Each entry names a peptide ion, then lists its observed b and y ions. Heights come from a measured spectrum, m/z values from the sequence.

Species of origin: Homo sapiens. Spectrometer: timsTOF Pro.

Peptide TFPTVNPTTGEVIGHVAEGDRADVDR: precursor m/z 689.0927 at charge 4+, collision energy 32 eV
[
- 452.218 87.89 y8²⁺
- 601.792 63.62 y11²⁺
- 660.335 86.38 b6
- 698.832 60.60 y13²⁺
- 731.379 68.16 y6
- 755.374 56.05 y14²⁺
- 804.908 80.32 y15²⁺
- 869.429 98.49 y16²⁺
- 897.940 13.64 y17²⁺
- 948.464 36.35 y18²⁺
- 959.483 50.00 b9
- 1047.514 100.00 y20²⁺
- 1104.536 68.16 y21²⁺
- 1154.070 56.05 y22²⁺
]

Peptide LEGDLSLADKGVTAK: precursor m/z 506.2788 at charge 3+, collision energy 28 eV
[
- 243.134 29.22 b2
- 451.769 51.71 y9²⁺
- 475.287 56.20 y5
- 551.827 37.08 y11²⁺
- 603.382 52.83 y6
- 637.851 96.63 y13²⁺
- 702.372 100.00 y14²⁺
- 718.409 44.95 y7
- 789.446 55.08 y8
- 989.563 24.72 y10
- 1217.674 10.11 y12
]

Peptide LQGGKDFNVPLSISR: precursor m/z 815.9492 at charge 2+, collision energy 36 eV
[
- 462.267 74.22 y4
- 484.288 100.00 b5
- 599.315 92.43 b6
- 672.404 72.71 y6
- 746.383 89.40 b7
- 959.495 34.84 b9
- 1032.584 34.84 y9
- 1147.611 56.05 y10
- 1389.749 30.30 y13
]

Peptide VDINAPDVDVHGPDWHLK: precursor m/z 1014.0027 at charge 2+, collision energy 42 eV
[
- 215.103 39.26 b2
- 442.230 39.26 b4
- 513.267 76.61 b5
- 583.335 100.00 y4
- 725.346 18.69 b7
- 824.415 45.80 b8
- 852.436 8.41 y7
- 939.442 55.13 b9
- 989.495 12.15 y8
- 1088.564 20.56 y9
- 1302.659 9.34 y11
- 1444.670 10.28 b14
- 1514.739 8.41 y13
- 1585.776 27.10 y14
]

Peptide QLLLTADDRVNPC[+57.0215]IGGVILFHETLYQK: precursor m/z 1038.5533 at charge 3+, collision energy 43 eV
[
- 652.366 37.74 y5
- 911.978 73.58 b17²⁺
- 918.468 16.98 y7
- 1065.536 43.41 y8
- 1178.620 50.93 y9
- 1282.171 69.82 b23²⁺
- 1420.244 83.01 b25²⁺
- 1436.755 16.98 y25²⁺
- 1504.816 100.00 y13
]

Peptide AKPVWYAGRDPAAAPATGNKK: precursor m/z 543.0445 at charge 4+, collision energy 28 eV
[
- 275.208 26.86 y2
- 358.208 20.15 y7²⁺
- 389.251 36.57 y3
- 393.727 33.59 y8²⁺
- 446.272 33.59 y4
- 513.291 57.47 y11²⁺
- 547.320 56.74 y5
- 572.799 29.86 b10²⁺
- 618.357 100.00 y6
- 621.325 17.16 b11²⁺
- 648.855 40.31 y13²⁺
- 656.844 36.57 b12²⁺
- 677.365 36.57 y14²⁺
- 692.362 46.26 b13²⁺
- 712.884 94.04 y15²⁺
- 715.410 37.30 y7
- 786.447 7.46 y8
- 794.416 6.71 y16²⁺
- 873.462 17.16 b8
- 887.455 52.25 y17²⁺
- 928.521 7.46 y10
- 1025.574 28.37 y11
]

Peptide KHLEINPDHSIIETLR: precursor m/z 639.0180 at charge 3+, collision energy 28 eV
[
- 266.161 48.58 b2
- 379.245 53.52 b3
- 389.251 14.78 y3
- 484.780 81.69 y8²⁺
- 508.288 40.14 b4
- 518.293 26.76 y4
- 542.293 25.34 y9²⁺
- 542.780 40.84 b9²⁺
- 586.296 78.86 b10²⁺
- 590.820 68.31 y10²⁺
- 621.372 41.55 b5
- 631.377 100.00 y5
- 642.838 22.53 b11²⁺
- 647.841 36.62 y11²⁺
- 699.380 14.78 b12²⁺
- 704.383 35.21 y12²⁺
- 735.415 33.81 b6
- 744.461 43.65 y6
- 768.904 30.27 y13²⁺
- 825.446 34.50 y14²⁺
- 831.493 27.47 y7
- 893.976 30.27 y15²⁺
- 947.495 38.72 b8
- 968.552 64.06 y8
- 1180.632 7.04 y10
- 1294.675 29.57 y11
- 1407.759 23.94 y12
]

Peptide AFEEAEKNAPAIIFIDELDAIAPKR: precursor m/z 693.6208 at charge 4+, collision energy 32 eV
[
- 348.155 50.00 b3
- 400.267 100.00 y3
- 471.304 54.79 y4
- 495.730 76.90 b9²⁺
- 548.235 34.62 b5
- 564.306 44.24 y10²⁺
- 579.775 35.57 b11²⁺
- 584.388 52.88 y5
- 620.848 30.76 y11²⁺
- 655.425 45.19 y6
- 677.278 23.07 b6
- 694.383 47.12 y12²⁺
- 750.925 26.93 y13²⁺
- 770.452 34.62 y7
- 842.985 13.46 y15²⁺
- 883.536 50.00 y8
- 891.512 33.64 y16²⁺
- 919.416 75.98 b8
- 990.453 21.15 b9
- 1012.579 70.21 y9
- 1127.605 20.19 y10
- 1158.543 34.62 b11
- 1240.690 49.05 y11
- 1271.627 21.15 b12
- 1384.711 34.62 b13
]

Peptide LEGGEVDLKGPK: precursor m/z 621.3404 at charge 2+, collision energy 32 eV
[
- 243.134 24.27 b2
- 301.187 43.38 y3
- 429.282 27.93 y4
- 542.366 66.16 y5
- 657.393 32.35 y6
- 700.315 41.92 b7
- 756.461 30.15 y7
- 885.504 33.08 y8
- 942.525 36.77 y9
- 998.515 22.79 b10
- 999.547 100.00 y10
- 1128.589 27.20 y11
]